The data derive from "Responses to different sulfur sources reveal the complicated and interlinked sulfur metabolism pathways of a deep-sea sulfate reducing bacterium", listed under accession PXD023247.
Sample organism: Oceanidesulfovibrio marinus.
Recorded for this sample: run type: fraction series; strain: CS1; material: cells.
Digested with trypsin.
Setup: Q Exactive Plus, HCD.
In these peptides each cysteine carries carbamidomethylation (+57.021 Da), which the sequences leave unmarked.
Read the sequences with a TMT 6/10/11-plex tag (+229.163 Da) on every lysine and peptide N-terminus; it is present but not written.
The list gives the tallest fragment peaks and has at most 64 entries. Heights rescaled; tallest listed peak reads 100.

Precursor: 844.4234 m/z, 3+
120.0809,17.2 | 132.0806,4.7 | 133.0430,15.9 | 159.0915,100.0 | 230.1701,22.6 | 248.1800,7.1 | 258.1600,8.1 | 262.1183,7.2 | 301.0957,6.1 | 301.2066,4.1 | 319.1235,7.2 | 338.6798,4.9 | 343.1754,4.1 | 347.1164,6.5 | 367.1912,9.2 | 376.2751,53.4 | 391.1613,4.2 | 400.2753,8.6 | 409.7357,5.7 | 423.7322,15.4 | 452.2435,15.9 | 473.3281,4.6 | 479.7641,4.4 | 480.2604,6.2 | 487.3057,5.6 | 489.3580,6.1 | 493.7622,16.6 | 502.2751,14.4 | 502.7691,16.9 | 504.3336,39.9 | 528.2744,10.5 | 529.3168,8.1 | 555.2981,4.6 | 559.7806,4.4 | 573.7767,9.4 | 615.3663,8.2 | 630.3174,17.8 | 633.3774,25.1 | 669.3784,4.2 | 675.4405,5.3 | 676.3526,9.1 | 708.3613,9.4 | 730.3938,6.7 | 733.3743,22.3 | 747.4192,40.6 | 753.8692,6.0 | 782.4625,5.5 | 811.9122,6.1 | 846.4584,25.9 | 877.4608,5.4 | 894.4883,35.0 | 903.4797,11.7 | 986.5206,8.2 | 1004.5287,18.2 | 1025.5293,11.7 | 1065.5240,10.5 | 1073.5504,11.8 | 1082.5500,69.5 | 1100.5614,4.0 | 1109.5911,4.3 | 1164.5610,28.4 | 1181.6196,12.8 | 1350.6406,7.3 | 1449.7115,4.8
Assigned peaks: 120.0809 = immonium F, 133.0430 = immonium C(cam), 159.0915 = immonium W, 230.1701 = intact tag, 262.1183 = int(FN), 301.2066 = b1, 319.1235 = int(CW-CO), 343.1754 = int(WVG), 347.1164 = int(CW), 376.2751 = y1, 391.1613 = int(FNE), 400.2753 = b2, 487.3057 = y2-NH3, 504.3336 = y2, 529.3168 = b3, 615.3663 = y3-H2O, 633.3774 = y3, 669.3784 = b5-CH4SO, 676.3526 = b4, 730.3938 = y4-NH3, 733.3743 = b5, 747.4192 = y4, 782.4625 = b6-CH4SO, 846.4584 = b6, 877.4608 = y5-NH3, 894.4883 = y5, 903.4797 = b7, 986.5206 = b8-H2O, 1004.5287 = b8, 1025.5293 = y6, 1065.5240 = y7-NH3, 1082.5500 = y7, 1100.5614 = b9-CH4SO, 1164.5610 = b9, 1181.6196 = y8, 1350.6406 = b10, 1449.7115 = b11
Match: AVEM(+15.99)GLGTCWVGMFNEQK (99%)
Precursor error: +2.3 ppm; Cleavages seen: 17 of 17; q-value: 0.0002; From protein: Nitroreductase domain-containing protein (DQK91_16410, A0A6P1ZDI9); Residues: 151-168; Measured neutral mass: 2530.248 Da